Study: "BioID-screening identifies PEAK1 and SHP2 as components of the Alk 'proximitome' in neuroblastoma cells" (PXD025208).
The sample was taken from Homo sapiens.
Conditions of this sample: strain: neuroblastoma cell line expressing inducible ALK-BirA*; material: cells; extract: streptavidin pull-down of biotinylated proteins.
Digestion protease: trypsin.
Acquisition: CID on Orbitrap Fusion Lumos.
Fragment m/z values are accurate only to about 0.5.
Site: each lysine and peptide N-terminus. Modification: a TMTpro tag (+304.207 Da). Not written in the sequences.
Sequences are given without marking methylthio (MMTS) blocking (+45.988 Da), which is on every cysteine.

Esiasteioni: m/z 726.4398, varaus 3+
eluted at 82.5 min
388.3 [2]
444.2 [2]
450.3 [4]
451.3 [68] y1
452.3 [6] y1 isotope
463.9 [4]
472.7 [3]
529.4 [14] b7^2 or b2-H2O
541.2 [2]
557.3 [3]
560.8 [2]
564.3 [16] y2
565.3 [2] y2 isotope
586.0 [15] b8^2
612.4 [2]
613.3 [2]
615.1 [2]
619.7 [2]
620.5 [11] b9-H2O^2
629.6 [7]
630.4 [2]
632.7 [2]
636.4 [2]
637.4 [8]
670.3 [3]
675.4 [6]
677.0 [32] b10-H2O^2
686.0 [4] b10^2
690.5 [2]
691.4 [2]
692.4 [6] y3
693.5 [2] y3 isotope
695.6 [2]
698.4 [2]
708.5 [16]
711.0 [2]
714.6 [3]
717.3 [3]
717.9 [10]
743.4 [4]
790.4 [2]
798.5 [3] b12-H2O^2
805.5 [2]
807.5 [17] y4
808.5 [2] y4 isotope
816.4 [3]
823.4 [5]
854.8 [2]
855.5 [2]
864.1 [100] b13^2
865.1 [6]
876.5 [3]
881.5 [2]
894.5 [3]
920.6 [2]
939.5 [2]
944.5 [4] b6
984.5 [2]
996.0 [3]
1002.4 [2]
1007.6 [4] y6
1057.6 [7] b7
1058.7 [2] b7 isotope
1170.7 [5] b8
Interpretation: EIQPTAILSLDQIK, probability 99%
Calculated mass: 2176.2964 Da
Cleavages seen: 7 of 13
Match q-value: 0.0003
Source protein: Protein sprouty homolog 1 (SPRY1, O43609)
Residues: 32-45
Species: Homo sapiens
Neutral mass: 2176.298 Da
Order not shown by the fragments: E1-A6, S9-L10